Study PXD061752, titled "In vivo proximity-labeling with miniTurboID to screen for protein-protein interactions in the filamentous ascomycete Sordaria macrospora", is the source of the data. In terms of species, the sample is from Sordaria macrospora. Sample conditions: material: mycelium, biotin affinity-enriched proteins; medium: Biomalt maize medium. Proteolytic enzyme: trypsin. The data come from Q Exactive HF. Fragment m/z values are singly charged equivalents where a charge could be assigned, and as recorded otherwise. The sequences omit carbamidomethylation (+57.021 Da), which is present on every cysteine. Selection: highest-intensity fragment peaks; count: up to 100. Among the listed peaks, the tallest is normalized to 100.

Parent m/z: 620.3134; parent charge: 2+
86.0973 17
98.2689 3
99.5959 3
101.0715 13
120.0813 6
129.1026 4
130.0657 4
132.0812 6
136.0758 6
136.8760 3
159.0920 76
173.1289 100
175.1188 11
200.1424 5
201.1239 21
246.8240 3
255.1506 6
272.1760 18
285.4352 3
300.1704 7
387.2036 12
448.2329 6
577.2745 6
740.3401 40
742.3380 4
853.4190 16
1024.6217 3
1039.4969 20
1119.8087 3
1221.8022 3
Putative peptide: TVWLYELCR [99%]
Mods: only the fixed ones; Elemental formula: C57H86N14O15S; Calculated mass: 1238.6118 Da; Mass error: +0.4 ppm; Cleavages seen: 6 of 8; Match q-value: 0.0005; Observed mass: 1238.612 Da; Order not shown by the fragments: T1-V2, L7-C8
What each peak is: 86.0973 Imm-L/I, 136.0758 Imm-Y, 159.0920 Imm-W, 173.1289 a2, 175.1188 y1, 201.1239 b2, 272.1760 int WL-CO, 300.1704 int WL, 387.2036 b3, 448.2329 y3, 577.2745 y4, 740.3401 y5, 853.4190 y6, 1039.4969 y7